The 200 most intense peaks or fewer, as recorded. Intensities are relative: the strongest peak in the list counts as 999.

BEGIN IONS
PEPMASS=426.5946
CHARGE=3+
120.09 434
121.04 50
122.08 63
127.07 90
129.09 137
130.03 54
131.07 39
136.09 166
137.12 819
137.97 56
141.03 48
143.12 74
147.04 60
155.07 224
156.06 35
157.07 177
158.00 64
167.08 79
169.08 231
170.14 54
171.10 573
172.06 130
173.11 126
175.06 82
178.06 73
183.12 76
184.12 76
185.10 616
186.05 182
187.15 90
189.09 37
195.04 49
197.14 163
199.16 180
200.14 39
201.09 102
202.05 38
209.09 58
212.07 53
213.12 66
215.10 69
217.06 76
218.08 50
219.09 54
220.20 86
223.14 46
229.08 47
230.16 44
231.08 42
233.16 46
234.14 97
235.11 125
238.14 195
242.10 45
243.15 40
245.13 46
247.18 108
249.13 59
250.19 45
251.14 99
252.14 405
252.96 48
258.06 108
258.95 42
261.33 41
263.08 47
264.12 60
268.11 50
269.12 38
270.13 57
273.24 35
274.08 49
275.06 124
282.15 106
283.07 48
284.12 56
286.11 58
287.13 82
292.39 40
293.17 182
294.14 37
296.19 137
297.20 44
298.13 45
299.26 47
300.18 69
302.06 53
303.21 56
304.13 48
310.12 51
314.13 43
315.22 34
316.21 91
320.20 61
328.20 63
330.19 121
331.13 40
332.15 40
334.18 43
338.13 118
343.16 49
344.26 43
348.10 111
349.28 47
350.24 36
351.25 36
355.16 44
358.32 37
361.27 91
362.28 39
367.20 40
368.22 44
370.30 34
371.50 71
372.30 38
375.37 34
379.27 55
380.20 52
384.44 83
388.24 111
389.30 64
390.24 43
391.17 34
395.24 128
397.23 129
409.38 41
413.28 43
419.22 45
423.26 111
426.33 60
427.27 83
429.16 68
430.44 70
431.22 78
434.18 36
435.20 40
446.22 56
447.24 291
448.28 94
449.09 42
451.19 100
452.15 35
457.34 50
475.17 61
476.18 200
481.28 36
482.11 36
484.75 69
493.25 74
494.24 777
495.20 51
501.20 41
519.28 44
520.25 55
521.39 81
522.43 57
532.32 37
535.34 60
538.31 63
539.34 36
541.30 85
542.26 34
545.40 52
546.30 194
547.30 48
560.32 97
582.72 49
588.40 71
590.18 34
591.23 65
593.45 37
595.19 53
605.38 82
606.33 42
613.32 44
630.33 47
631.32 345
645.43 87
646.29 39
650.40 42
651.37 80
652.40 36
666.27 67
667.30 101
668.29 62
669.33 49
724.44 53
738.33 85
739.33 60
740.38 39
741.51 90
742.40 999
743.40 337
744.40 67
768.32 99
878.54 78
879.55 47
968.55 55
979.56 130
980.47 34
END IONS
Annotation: 742.40 y6; 185.10 y1; 171.10 b2; 743.40 y6+i; 447.24 y3; 546.30 y4; 136.09 immonium Y; 979.56 y8; 330.19 y2-H2O; 348.10 y2; 282.15 b3-NH3; 448.28 y3+i; 645.43 y5; 878.54 y7; 879.55 y7+i; 646.29 y5+i; 980.47 y8+i
Top hit: IGQTK[Label:13C(6)15N(2)]PVVVYR[Label:13C(6)15N(4)] - 99%
PTMs: a heavy SILAC label on K5 and a heavy SILAC label on R11 | Elemental formula: C46[13C]12H98N10[15N]6O15 | Calculated monoisotopic mass: 1276.7622 Da | Precursor error: -0.2 ppm | Share of listed intensity explained: 21% | Backbone bonds with an ion: 9 of 10 | Precursor neutral mass: 1276.762 Da | Stretches of unproven order: I1-G2

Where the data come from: Derived from Homo sapiens. Instrument for these spectra: Orbitrap Fusion. Fragments were measured at unit resolution, so match them within 0.5 m/z.